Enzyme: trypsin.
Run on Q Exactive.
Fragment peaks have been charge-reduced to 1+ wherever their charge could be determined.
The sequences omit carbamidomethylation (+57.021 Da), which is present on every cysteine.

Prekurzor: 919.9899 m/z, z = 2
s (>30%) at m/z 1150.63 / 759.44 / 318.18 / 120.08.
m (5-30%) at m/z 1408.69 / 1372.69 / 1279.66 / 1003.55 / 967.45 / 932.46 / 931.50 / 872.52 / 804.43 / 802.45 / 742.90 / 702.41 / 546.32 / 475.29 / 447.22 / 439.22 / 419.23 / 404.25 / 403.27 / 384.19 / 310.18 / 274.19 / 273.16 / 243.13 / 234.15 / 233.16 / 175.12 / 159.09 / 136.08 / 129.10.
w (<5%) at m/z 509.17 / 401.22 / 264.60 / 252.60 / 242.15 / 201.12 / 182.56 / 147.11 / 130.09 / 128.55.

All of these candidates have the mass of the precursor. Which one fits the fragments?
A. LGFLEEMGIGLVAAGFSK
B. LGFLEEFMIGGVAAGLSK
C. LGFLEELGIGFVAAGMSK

Final answer: B, LGFLEEFMIGGVAAGLSK. Matching b and y ions: 5 for A, 13 for B and 6 for C.

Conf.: 0.99
Ions assigned: y1 at 147.11, y2 at 234.15, y4 at 404.25, y5 at 475.29, y6 at 546.32, y8 at 702.41, y9 at 759.44, y10 at 872.52, y11 at 1003.55, y12 at 1150.63, y13 at 1279.66, b3 at 318.18, b8 at 967.45, y1-18 at 129.10, y1-17 at 130.09, int(LS) at 201.12, int(VAA) at 242.15, int(LE) at 243.13, int(GFLE) at 447.22, Imm-F at 120.08